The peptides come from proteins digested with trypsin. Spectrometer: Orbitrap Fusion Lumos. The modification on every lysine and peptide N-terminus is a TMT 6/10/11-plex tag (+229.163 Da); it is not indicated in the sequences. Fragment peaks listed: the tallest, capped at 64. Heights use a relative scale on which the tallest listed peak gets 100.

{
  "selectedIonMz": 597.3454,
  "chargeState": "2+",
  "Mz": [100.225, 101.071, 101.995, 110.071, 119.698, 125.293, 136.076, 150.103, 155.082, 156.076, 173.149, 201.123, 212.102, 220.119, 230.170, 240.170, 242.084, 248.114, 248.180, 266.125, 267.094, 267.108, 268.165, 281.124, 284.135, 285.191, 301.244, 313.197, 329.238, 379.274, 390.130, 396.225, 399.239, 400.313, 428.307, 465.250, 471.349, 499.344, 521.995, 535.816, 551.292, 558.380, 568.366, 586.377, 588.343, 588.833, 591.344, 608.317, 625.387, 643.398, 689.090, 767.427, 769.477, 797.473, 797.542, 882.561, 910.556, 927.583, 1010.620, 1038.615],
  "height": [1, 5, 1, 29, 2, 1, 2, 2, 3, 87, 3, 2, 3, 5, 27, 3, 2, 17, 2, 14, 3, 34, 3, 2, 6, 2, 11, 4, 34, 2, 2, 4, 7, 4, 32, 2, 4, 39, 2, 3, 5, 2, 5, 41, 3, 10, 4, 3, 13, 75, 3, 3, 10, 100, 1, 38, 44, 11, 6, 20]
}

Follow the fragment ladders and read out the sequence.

Taking the precursor at m/z 597.3454 with its charge of 2+, we get a neutral mass of 1192.676 Da.

y series, read from the C-terminus, starting from water plus a proton (19.018):
y1 156.076: +137.058 = H
y2 284.135: +128.059 = Q
y ion 551.292: +267.157 = an unassigned stretch
y ion 608.317: +57.025 = G
Going from the last y ion to the whole peptide (MH+): 585.37 = an unassigned stretch

b ladder (N-terminus first), start = proton (1.007):
b1 329.238: +328.231 = V with the terminal +229.16
b2 428.307: +99.069 = V
b3 499.344: +71.037 = A
b4 586.377: +87.033 = S
b5 643.398: +57.021 = G
b7 797.473: +154.075 = a gap consistent with G + P
b8 910.556: +113.083 = L/I
b9 1038.615: +128.059 = Q
Remaining mass between the last b ion and MH+ - H2O: 137.06 = H

Putting the steps together: VVASG[154.075 Da]LQH. This is not a full sequence. Each L may be isoleucine.

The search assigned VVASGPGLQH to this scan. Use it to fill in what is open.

PG weighs 154.074, for the gap of 154.075.
The whole peptide comes to 1192.677 Da, against 1192.676 measured.

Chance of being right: 99%
Annotated peaks:
* 101.071 = immonium Q
* 110.071 = immonium H
* 155.082 = internal GP
* 156.076 = y1+
* 212.102 = internal GPG
* 230.170 = intact tag
* 266.125 = y2-H2O+
* 267.108 = y2-NH3+
* 268.165 = internal PGL
* 284.135 = y2+
* 301.244 = a1+
* 329.238 = b1+
* 396.225 = internal PGLQ
* 400.313 = a2+
* 428.307 = b2+
* 471.349 = a3+
* 499.344 = b3+
* 551.292 = y5+
* 558.380 = a4+
* 568.366 = b4-H2O+
* 586.377 = b4+
* 588.343 = p-H2O++
* 588.833 = p-NH3++
* 608.317 = y6+
* 625.387 = b5-H2O+
* 643.398 = b5+
* 769.477 = a7+
* 797.473 = b7+
* 882.561 = a8+
* 910.556 = b8+
* 1010.620 = a9+
* 1038.615 = b9+